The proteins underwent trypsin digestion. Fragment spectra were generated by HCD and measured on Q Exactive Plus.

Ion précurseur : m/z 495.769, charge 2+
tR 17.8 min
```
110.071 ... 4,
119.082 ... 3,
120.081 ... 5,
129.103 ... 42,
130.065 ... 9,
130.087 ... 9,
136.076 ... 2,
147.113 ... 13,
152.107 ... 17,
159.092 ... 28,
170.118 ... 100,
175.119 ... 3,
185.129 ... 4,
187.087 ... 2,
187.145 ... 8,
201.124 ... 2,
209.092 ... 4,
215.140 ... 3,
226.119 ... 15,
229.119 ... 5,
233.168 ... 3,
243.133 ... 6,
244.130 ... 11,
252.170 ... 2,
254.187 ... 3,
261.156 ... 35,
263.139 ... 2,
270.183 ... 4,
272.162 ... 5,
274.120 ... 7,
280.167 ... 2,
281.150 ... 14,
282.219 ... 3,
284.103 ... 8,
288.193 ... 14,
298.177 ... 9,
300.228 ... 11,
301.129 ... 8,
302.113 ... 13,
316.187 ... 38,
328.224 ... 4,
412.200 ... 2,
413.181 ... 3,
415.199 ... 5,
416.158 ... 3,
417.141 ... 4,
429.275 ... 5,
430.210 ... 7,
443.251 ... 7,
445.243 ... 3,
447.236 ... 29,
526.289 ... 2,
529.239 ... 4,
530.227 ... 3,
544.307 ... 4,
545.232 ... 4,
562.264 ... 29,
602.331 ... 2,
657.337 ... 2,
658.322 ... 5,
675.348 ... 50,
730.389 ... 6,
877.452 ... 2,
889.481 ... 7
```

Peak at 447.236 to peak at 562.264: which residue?
Gap of 115.028 observed, consistent with residue mass 115.027 for aspartate (D).

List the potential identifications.
TK[+86.0368]IDWNK (confidence 0.90)

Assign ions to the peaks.
129.10 -> y1-H2O; 130.09 -> y1-NH3; 147.11 -> y1; 159.09 -> Imm-W; 201.12 -> int ID-CO; 229.12 -> int ID; 244.13 -> y2-NH3; 261.16 -> y2; 274.12 -> int DW-CO; 288.19 -> a2; 298.18 -> b2-H2O; 300.23 -> int K[+86.0368]I-CO; 301.13 -> int WN; 302.11 -> int DW; 316.19 -> b2; 328.22 -> int K[+86.0368]I; 415.20 -> int IDW; 416.16 -> int DWN; 429.28 -> b3; 430.21 -> y3-NH3; 443.25 -> int K[+86.0368]ID; 445.24 -> y6(2+); 447.24 -> y3; 526.29 -> b4-H2O; 529.24 -> int IDWN; 545.23 -> y4-NH3; 562.26 -> y4; 657.34 -> y5-H2O; 658.32 -> y5-NH3; 675.35 -> y5; 889.48 -> y6

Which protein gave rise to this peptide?
F-actin-capping protein subunit alpha-1 (Capza1, P47753), residues 267 to 273 (shared; other genes: 1).

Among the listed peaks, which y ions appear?
y1, y2, y3, y4, y5 and y6.

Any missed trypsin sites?
None.